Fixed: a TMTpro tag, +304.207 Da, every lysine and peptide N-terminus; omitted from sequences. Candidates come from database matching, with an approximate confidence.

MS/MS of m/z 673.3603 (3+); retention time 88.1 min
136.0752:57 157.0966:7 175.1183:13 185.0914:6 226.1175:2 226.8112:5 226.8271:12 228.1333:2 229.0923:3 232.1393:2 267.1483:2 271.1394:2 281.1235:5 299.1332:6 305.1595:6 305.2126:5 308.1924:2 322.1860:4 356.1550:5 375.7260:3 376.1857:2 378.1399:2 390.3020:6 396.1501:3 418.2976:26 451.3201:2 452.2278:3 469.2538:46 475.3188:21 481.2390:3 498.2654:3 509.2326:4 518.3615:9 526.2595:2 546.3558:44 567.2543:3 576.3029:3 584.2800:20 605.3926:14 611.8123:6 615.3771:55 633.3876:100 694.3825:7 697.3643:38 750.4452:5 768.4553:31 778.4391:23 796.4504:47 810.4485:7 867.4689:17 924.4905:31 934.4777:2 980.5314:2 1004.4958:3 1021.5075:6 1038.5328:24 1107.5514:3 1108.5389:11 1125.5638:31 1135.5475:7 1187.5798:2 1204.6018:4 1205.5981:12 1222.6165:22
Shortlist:
- LGASYPSNGGIIDFFR | 0.99
Modified residues: only the fixed ones
Calculated mass: 2017.0594 Da
Intensity explained: 91%
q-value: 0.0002
Neutral mass: 2017.059 Da
Assigned peaks:
mz,ion
175.1183,y1
322.1860,y2
469.2538,y3
584.2800,y4
697.3643,y5
810.4485,y6
867.4689,y7
924.4905,y8
1038.5328,y9
1125.5638,y10
1222.6165,y11
611.8123,y11++
418.2976,b1
475.3188,b2
546.3558,b3
633.3876,b4
796.4504,b5
980.5314,b7
305.1595,y2-NH3
452.2278,y3-NH3
567.2543,y4-NH3
1021.5075,y9-NH3
1107.5514,y10-H2O
1108.5389,y10-NH3
1204.6018,y11-H2O
1205.5981,y11-NH3
615.3771,b4-H2O
778.4391,b5-H2O
390.3020,a1
518.3615,a3
605.3926,a4
768.4553,a5
157.0966,internal-PS-CO
185.0914,internal-PS
228.1333,internal-GGI
229.0923,internal-NGG
281.1235,internal-PSN-H2O
299.1332,internal-PSN
356.1550,internal-PSNG
376.1857,internal-IDF
526.2595,internal-PSNGGI
136.0752,immonium Y
305.2126,whole tag

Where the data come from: Digestion was done with trypsin. The mass spectrometer was Orbitrap Fusion Lumos.